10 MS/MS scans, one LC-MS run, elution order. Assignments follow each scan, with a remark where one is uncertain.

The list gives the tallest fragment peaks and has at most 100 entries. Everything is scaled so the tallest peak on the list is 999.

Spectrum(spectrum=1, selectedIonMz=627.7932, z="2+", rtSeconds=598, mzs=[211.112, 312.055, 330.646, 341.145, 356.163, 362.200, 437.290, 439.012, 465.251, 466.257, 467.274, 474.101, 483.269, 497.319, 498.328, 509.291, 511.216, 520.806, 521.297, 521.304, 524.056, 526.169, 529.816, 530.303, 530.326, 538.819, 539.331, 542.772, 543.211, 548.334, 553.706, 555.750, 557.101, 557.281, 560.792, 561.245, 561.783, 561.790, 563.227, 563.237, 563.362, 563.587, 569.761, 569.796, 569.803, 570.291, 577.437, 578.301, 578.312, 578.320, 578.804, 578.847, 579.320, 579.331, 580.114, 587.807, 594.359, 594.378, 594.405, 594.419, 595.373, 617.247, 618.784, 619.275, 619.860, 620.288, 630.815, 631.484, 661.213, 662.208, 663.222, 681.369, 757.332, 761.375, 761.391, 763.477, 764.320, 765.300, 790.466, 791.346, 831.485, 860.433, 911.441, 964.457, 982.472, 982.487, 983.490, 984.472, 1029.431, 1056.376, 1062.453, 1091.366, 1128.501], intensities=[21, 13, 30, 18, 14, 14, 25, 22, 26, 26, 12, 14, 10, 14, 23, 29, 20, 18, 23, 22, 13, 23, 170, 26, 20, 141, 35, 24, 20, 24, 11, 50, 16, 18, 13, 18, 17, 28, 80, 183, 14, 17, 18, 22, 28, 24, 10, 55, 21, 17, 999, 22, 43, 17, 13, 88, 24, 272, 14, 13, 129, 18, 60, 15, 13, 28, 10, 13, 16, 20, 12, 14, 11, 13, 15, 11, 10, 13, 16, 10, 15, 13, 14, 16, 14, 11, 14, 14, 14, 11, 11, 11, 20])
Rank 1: ARS[Phospho]VS[Phospho]PPPKR 0.99
Intensity explained: 45%
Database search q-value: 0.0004
Taxon: Homo sapiens
Neutral mass: 1253.572 Da
Peak assignments: b6-H3PO4^2+ 330.646, y4 497.319, b5-H3PO4 563.237, prec-H3PO4^2+ 578.804, y5 594.378, prec-H2O^2+ 618.784, prec-NH3^2+ 619.275, b5 661.213, b7-H3PO4 757.332, y6 761.375, y7 860.433, b9-H3PO4 982.487, b9-H2O 1062.453

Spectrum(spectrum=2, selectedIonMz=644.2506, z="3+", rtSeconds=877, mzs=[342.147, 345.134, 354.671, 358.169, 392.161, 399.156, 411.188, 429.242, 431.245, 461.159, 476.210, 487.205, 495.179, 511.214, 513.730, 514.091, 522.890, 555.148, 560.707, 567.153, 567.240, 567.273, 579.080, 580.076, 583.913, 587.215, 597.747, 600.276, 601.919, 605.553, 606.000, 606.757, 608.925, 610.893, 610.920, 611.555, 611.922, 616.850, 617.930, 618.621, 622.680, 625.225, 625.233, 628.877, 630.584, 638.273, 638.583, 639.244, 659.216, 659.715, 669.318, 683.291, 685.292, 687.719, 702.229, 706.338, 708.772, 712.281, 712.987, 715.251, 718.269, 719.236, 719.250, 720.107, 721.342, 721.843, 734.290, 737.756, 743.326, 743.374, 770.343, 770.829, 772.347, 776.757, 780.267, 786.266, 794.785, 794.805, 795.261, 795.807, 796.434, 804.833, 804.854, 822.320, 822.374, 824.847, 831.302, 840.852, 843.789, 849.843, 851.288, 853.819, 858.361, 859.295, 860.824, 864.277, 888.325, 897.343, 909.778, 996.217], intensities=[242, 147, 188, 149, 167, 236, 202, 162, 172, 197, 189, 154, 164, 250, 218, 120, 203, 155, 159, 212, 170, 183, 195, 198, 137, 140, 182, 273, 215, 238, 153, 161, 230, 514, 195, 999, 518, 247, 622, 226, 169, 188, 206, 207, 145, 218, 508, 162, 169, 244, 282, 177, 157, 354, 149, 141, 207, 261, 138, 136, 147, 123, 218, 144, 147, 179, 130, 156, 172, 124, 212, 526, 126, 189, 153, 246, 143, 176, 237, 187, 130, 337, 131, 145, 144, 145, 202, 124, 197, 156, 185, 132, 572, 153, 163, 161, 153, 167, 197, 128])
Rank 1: HSS[Phospho]PTEERDEPAY[Phospho]PR 0.75 / HSSPT[Phospho]EERDEPAY[Phospho]PR 0.05 / HS[Phospho]SPTEERDEPAY[Phospho]PR 0.05
Localization is not certain.
Taxon: Homo sapiens
Neutral mass: 1929.730 Da
Peak assignments, assuming the first: y5^2+ 342.147, b9-H3PO4^2+ 511.214, y9-H2O^2+ 597.747, y9^2+ 606.757, prec-NH3^3+ 638.583, y5 683.291, b12^2+ 708.772, b6 719.236, y12^2+ 770.343, y13-H3PO4^2+ 804.833, y13^2+ 853.819, y14-H2O^2+ 888.325, y14^2+ 897.343

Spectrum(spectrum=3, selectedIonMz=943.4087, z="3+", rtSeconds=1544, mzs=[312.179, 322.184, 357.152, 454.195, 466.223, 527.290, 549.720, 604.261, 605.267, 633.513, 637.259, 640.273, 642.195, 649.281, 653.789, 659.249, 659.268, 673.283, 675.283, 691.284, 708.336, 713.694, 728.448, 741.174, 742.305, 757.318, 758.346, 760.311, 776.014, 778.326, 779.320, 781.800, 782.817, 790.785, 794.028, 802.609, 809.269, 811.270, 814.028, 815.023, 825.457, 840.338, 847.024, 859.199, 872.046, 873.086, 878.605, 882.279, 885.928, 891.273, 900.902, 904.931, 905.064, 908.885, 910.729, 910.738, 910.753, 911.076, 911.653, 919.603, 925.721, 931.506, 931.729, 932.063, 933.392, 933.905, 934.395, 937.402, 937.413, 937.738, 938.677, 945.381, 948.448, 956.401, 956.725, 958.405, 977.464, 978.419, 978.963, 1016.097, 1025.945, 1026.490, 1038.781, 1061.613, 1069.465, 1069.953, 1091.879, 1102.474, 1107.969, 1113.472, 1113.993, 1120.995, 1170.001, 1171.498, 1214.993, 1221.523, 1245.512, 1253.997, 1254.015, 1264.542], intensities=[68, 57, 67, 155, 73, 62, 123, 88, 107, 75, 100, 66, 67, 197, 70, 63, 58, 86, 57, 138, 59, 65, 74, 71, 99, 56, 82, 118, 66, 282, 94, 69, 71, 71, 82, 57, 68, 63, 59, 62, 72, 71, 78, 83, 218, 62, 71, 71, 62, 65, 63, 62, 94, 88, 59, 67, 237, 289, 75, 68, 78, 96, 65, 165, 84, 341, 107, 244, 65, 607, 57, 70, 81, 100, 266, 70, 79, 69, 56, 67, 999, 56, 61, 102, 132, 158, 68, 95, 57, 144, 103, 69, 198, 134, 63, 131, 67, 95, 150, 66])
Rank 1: VDSSTNSSPSPQQSESLS[Phospho]PAHTSDFR 0.55 / VDSSTNSSPSPQQSESLSPAHTS[Phospho]DFR 0.10 / VDSSTNSSPSPQQSES[Phospho]LSPAHTSDFR 0.10 / VDSSTNSSPSPQQSESLSPAHT[Phospho]SDFR 0.10
Localization is not certain.
Taxon: Homo sapiens
Neutral mass: 2827.204 Da
Peak assignments, assuming the first: y2 322.184, b6 604.261, y11-H2O^2+ 640.273, y11^2+ 649.281, b7-H2O 673.283, b7 691.284, y13-H3PO4^2+ 708.336, y13^2+ 757.318, b8-H2O 760.311, b8 778.326, y24^3+ 872.046, prec-H3PO4^3+ 910.753, y16^2+ 933.905, prec-H2O^3+ 937.402, prec-NH3^3+ 937.738, b10-NH3 945.381, y18^2+ 1025.945, y19^2+ 1069.465, b21^2+ 1102.474, y21-H3PO4^2+ 1120.995, y21^2+ 1170.001, b24-NH3^2+ 1245.512, b24^2+ 1254.015

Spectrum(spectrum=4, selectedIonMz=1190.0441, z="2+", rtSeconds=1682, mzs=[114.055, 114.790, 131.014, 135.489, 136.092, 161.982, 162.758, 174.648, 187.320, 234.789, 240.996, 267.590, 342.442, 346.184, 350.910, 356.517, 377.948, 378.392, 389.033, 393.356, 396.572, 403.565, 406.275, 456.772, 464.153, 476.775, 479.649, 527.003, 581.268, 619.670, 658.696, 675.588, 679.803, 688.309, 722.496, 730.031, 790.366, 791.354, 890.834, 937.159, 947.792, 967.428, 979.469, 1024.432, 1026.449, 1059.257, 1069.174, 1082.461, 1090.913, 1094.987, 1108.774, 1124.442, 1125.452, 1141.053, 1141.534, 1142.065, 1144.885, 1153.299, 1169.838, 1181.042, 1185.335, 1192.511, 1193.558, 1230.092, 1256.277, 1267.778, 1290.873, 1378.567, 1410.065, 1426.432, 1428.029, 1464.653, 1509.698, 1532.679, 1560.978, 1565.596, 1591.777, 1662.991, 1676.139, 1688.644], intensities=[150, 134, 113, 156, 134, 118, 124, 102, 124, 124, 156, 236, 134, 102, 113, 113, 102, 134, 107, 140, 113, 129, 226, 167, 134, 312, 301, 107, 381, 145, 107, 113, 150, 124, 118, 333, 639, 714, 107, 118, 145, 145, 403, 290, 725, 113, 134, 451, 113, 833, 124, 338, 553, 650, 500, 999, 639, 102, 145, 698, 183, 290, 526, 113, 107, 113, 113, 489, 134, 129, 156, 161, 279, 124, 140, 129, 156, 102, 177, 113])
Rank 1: NDHLTSTTSS[Phospho]PGVIVPESSENK 0.25 / NDHLTSTTS[Phospho]SPGVIVPESSENK 0.15 / NDHLTS[Phospho]TTSSPGVIVPESSENK 0.05
Localization is not certain.
Neutral mass: 2378.074 Da
Peak assignments, assuming the first: b5 581.268, y7 790.366, b10-H3PO4 1026.449, b10 1124.442, prec-H3PO4^2+ 1141.053, prec-H2O^2+ 1181.042, y14 1509.698

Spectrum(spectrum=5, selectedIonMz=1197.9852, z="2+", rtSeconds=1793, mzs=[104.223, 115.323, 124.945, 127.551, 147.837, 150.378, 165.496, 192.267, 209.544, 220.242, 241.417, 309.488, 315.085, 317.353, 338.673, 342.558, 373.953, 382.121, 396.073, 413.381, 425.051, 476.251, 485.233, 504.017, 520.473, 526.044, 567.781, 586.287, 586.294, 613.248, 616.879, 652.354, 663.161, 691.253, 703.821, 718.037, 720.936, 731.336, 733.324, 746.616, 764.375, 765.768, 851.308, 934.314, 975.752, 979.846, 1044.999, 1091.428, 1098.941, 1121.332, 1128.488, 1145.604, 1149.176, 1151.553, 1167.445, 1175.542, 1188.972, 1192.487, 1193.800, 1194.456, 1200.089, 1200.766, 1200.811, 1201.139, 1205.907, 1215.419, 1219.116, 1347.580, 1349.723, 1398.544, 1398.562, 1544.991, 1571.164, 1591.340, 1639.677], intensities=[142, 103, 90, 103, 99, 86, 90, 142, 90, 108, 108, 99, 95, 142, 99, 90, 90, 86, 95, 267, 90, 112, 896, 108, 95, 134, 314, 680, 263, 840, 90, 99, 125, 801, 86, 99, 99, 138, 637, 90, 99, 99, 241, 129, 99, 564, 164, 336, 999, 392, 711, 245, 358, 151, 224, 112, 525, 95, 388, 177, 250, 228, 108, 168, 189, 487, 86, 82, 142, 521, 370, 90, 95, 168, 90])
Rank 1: TPQASTYSYETSDLC[Carbamidomethyl]Y[Phospho]TAEK 0.70 / TPQASTYSYETSDLC[Carbamidomethyl]YT[Phospho]AEK 0.15
Localization is not certain.
Taxon: Homo sapiens
Neutral mass: 2393.956 Da
Peak assignments, assuming the first: b5 485.233, b6 586.287, b7-H2O 731.336, y6 851.308, y18^2+ 1098.941, b10 1128.488, prec-H2O^2+ 1188.972

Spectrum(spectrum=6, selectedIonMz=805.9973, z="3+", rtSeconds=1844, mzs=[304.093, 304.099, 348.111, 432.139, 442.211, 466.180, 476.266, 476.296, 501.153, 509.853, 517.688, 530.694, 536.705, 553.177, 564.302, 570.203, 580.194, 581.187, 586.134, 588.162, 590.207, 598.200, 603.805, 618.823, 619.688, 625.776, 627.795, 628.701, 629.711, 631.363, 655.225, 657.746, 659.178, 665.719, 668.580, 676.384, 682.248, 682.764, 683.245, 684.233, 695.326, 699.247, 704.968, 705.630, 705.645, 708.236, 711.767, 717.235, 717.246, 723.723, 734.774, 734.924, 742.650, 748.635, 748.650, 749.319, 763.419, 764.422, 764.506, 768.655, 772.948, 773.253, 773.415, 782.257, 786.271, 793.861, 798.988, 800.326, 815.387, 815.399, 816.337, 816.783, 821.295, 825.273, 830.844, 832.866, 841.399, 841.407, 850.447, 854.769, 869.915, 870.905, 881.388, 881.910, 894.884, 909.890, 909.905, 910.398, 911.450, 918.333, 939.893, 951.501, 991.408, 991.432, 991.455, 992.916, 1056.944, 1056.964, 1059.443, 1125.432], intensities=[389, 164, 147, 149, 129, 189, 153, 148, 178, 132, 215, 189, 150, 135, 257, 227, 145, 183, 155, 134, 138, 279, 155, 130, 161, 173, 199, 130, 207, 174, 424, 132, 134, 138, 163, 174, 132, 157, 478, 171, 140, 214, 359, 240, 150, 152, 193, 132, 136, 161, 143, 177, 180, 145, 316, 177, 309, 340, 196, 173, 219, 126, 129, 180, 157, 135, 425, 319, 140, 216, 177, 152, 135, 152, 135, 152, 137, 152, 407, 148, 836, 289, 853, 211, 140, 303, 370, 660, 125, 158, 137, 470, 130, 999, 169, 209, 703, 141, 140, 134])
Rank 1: DGMMYGPPVGTY[Phospho]HDPSAQEAGR 0.90
Intensity explained: 24%
Taxon: Homo sapiens
Neutral mass: 2414.970 Da
Peak assignments: b3 304.099, b5-H2O 580.194, b5 598.200, b6 655.225, y19^3+ 704.968, b13-H2O^2+ 734.774, y20^3+ 748.650, prec-NH3^3+ 800.326, y8 815.399, y15^2+ 832.866, y16^2+ 881.388, y17^2+ 909.890, y18^2+ 991.432, y19^2+ 1056.944

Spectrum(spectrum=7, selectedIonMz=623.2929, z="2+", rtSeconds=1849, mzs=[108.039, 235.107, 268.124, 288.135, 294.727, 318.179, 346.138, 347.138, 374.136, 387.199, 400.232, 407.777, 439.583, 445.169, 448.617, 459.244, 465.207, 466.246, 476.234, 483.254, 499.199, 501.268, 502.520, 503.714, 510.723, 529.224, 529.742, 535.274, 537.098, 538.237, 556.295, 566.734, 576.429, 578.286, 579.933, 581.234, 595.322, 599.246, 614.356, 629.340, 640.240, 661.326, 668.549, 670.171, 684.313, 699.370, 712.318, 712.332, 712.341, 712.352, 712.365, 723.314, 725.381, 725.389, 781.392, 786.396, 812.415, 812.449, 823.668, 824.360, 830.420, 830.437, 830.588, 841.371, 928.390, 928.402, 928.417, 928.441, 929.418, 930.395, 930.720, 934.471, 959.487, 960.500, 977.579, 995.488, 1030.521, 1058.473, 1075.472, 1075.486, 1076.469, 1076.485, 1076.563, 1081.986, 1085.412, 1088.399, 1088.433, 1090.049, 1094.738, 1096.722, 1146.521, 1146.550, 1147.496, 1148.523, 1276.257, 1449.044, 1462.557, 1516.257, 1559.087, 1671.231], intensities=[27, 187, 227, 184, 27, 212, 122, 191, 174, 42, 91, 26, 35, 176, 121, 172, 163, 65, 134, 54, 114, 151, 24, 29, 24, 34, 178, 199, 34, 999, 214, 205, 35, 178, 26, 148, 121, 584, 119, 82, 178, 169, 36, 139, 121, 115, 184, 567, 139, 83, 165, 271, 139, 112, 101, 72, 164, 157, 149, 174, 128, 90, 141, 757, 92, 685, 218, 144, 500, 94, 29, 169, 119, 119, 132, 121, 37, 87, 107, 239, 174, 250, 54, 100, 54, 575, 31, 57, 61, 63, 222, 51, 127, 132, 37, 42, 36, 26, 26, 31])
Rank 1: VAFSEITSPS[Phospho]K 0.90 / VAFSEITS[Phospho]PSK 0.10
Localization is not certain.
Intensity explained: 33%
Taxon: Homo sapiens
Neutral mass: 1244.571 Da
Peak assignments, assuming the first: b3 318.179, b4-H2O 387.199, y5-H3PO4 501.268, y9-H2O^2+ 529.224, y9^2+ 538.237, y5-H2O 581.234, y5 599.246, y6-H3PO4 614.356, b6-H2O 629.340, y6 712.332, y7-NH3 824.360, y8-H3PO4 830.420, y7 841.371, y8 928.402, y9 1075.472, y10 1146.521

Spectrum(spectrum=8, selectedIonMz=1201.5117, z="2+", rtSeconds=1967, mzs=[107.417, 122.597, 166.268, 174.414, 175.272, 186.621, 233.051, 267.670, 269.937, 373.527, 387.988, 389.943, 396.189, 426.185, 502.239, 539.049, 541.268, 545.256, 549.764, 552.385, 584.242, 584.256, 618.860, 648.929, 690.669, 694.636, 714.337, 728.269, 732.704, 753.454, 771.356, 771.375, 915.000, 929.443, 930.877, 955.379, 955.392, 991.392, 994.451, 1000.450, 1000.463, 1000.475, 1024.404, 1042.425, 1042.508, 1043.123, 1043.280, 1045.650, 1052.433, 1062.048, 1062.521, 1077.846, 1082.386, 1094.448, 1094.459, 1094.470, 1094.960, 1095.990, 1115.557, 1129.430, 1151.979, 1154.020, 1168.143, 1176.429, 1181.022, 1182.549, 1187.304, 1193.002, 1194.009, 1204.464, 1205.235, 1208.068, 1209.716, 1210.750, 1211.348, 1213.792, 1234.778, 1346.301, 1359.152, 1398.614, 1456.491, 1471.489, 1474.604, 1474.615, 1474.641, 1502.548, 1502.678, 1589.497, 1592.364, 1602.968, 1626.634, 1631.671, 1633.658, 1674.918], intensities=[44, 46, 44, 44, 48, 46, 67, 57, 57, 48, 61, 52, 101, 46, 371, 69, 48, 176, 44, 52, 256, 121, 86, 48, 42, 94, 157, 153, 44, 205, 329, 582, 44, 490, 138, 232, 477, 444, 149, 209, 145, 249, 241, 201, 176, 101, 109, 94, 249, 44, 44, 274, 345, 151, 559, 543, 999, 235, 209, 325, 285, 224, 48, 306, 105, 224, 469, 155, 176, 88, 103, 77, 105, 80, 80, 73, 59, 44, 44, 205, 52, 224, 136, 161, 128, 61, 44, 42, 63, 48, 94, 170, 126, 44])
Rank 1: VDPTY[Phospho]GLESSC[Carbamidomethyl]IAGTGPDEPEK 0.90
Intensity explained: 25%
Taxon: Homo sapiens
Neutral mass: 2401.009 Da
Peak assignments: y6 714.337, y7 771.356, b8 955.379, y10 1000.463, b9-H2O 1024.404, b9 1042.425, y20^2+ 1094.459, y20^2+ isotope 1094.960, b10 1129.430, y21^2+ 1151.979, prec-NH3^2+ 1193.002, b15 1631.671

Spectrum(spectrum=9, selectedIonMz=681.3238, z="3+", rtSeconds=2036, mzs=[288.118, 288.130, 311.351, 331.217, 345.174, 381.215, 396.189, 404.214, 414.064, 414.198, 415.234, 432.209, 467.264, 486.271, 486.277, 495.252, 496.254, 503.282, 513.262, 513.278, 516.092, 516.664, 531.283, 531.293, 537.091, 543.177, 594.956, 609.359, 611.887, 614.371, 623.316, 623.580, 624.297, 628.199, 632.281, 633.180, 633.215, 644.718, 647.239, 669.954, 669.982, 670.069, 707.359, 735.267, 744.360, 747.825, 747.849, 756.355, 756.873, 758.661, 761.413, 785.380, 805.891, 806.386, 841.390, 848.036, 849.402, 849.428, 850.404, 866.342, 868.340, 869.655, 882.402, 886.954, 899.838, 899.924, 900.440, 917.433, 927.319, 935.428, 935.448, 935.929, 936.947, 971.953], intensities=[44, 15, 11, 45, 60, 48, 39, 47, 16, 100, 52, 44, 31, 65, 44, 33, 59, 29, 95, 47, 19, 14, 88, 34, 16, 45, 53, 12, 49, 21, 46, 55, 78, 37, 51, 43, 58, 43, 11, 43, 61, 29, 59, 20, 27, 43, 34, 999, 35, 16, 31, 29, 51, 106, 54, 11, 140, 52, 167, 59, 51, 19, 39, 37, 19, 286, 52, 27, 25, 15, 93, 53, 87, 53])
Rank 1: TAATSVPAY[Phospho]EPLDSLDRR 0.90
Intensity explained: 48%
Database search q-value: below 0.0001
Taxon: Homo sapiens
Neutral mass: 2040.950 Da
Peak assignments: y2 331.217, b4 345.174, a5 404.214, b5-H2O 414.198, b5 432.209, y8^2+ 486.271, a6 503.282, b6-H2O 513.262, b6 531.283, y6-NH3 744.360, y12-NH3^2+ 747.825, y12^2+ 756.355, y13^2+ 805.891, y14^2+ 849.402, y15^2+ 899.924, y16^2+ 935.448

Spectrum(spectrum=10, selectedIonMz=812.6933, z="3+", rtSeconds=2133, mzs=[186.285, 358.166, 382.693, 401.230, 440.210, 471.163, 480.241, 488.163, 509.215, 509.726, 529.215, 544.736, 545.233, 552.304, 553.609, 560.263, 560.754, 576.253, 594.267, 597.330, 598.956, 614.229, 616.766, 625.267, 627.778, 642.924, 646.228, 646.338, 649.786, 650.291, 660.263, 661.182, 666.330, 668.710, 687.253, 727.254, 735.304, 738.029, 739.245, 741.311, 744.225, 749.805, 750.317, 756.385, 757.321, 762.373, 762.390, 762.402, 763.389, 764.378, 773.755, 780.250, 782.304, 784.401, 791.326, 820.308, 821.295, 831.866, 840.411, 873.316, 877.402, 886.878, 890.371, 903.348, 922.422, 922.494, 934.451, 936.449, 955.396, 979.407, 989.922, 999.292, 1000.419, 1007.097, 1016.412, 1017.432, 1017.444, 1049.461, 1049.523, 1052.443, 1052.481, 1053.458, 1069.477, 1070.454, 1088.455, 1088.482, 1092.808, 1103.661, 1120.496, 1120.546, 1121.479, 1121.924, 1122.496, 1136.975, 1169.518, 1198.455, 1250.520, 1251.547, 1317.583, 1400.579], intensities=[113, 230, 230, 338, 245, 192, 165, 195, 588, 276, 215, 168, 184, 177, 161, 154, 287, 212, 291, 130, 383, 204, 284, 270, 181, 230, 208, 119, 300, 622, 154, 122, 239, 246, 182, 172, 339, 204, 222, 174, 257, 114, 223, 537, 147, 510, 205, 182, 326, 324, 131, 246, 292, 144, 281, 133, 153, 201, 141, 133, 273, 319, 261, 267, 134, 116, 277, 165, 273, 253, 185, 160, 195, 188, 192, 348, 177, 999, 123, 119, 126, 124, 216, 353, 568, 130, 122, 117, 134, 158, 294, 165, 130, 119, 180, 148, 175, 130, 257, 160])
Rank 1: GATGATTTIY[Phospho]AVEADGDPNAGFEK 0.90
Intensity explained: 23%
Taxon: Homo sapiens
Neutral mass: 2435.058 Da
Peak assignments: b5 358.166, y4 480.241, b7 560.263, y11^2+ 560.754, y12-NH3^2+ 616.766, y12^2+ 625.267, b9-H2O 756.385, y7 762.373, y8 877.402, b10 1017.432, y10 1049.461, b11-H2O 1070.454, b11 1088.455, y11 1120.496, b12-H2O 1169.518

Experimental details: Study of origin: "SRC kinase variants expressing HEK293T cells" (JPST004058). Sample organism: Homo sapiens. Experimental condition: strain: HEK293T; material: cell lysate; extract: TiO2 phosphopeptide enrichment. The sample was digested using trypsin.